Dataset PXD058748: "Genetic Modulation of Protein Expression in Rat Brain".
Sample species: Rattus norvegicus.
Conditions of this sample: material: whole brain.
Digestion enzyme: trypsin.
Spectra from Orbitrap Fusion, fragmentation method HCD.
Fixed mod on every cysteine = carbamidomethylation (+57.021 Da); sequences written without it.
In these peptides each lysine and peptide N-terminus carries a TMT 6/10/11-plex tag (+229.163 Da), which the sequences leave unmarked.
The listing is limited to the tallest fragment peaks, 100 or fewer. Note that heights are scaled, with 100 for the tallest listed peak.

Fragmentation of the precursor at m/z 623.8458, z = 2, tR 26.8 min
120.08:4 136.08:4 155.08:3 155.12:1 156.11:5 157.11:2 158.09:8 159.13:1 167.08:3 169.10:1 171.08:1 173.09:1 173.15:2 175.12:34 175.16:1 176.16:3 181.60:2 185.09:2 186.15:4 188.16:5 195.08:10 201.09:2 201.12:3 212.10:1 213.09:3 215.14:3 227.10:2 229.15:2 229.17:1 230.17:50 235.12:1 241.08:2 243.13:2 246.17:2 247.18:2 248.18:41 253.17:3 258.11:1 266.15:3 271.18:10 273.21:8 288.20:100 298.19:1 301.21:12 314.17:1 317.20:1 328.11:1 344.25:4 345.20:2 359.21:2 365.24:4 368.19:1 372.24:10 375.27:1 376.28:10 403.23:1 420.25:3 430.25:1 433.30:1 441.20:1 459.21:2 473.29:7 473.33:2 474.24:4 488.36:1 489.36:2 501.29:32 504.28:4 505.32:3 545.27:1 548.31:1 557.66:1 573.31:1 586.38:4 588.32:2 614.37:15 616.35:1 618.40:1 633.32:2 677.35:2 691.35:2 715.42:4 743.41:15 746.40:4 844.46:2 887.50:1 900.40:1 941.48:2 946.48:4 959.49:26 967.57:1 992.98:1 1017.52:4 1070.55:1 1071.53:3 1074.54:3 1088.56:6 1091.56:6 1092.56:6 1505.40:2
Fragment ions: 288.20 -> y2 | 230.17 -> tag ion | 175.12 -> y1 | 501.29 -> b3 | 959.49 -> b7 | 743.41 -> b5 | 614.37 -> b4 | 301.21 -> b1 | 372.24 -> b2 | 271.18 -> y2-NH3 | 158.09 -> y1-NH3 | 273.21 -> a1 | 473.29 -> a3 | 344.25 -> a2 | 504.28 -> y4 | 586.38 -> a4 | 715.42 -> a5 | 946.48 -> y8 | 746.40 -> y6 | 215.14 -> EL-CO internal | 844.46 -> b6 | 941.48 -> b7-H2O | 243.13 -> EL internal | 157.11 -> y1-H2O | 201.09 -> AE internal | 633.32 -> y5 | 459.21 -> LETD internal | 173.09 -> AE-CO internal | 403.23 -> y3 | 314.17 -> AEL internal
Peptide call: AAELETDIR
Conf.: 0.99
Modified residues: only the fixed ones; Elemental formula: C50[13C]4H92N13[15N]O19; Theoretical neutral mass: 1245.6768 Da; Share of listed intensity explained: 64%; Bonds covered: 8 of 8; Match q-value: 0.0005